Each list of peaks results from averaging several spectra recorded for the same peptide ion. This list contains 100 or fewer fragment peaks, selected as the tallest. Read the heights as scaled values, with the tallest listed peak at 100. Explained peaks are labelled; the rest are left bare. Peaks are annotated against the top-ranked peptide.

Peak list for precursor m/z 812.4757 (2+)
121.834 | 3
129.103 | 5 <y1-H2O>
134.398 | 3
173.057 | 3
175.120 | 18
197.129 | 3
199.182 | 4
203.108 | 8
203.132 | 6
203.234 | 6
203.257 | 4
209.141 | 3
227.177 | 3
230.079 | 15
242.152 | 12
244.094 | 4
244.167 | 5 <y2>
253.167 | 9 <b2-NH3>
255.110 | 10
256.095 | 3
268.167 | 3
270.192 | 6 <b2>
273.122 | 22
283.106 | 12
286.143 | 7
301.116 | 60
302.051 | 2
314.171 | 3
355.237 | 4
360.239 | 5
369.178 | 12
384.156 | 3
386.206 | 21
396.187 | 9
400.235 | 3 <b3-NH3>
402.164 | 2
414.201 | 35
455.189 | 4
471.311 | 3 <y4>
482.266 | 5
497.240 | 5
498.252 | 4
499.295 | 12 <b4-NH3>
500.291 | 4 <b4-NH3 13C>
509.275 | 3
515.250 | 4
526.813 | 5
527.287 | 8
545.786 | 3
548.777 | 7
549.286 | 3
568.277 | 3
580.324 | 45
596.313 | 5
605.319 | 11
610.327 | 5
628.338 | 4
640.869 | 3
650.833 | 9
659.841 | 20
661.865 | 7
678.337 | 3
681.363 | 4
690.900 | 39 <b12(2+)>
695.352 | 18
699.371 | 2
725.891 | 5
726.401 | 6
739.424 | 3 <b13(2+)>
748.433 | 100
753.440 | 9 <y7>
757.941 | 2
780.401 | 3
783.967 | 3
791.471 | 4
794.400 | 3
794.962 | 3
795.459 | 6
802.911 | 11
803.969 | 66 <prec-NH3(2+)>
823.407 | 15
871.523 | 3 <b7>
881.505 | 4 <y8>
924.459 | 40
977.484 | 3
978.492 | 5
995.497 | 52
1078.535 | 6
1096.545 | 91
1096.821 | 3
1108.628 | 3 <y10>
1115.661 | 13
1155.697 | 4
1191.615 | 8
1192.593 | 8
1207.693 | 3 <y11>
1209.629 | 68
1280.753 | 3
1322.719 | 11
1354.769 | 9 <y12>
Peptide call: LRFVLNQPANARPK
Est. probability: 99%
Other contenders: -
Elemental formula: C73H122N24O18
Explained intensity: 16%
Bond coverage: 8 of 13
Protein's organism: Escherichia coli
Order taken from the database: L1-R2, L5-N6, P8-N10, A11-R12

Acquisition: In terms of species, the sample is from Escherichia coli. Fragmented using HCD.